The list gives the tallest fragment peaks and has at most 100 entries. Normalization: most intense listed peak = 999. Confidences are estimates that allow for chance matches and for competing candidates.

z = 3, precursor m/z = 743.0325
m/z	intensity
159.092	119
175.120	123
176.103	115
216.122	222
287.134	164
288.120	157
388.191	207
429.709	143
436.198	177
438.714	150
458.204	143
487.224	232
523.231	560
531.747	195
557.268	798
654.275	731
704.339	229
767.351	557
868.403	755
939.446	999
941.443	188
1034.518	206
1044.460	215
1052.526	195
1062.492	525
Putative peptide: (cam)-TQGNVFATDAILATLMSC(cam)TR, probability 0.70
Precursor neutral mass: 2226.076 Da
Peak annotations: 175.120 (y1+), 287.134 (b2+), 288.120 (int. ATD), 436.198 (y3+), 458.204 (b4+), 523.231 (y4+), 557.268 (b5+), 654.275 (y5+), 704.339 (b6+), 767.351 (y6+), 868.403 (y7+), 939.446 (y8+), 1034.518 (y9-H2O+), 1044.460 (b10-H2O+), 1052.526 (y9+), 1062.492 (b10+)

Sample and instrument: organism=Homo sapiens. Experimental condition: strain: HEK293T; material: cells; treatment: paclitaxel (mitotic arrest); time: mitosis; medium: DMEM with 10% fetal bovine serum; extract: anti-FLAG immunoprecipitation, in-gel digest. The sample was digested using trypsin. The fragmentation method was HCD, and the measurements were made on Q Exactive HF.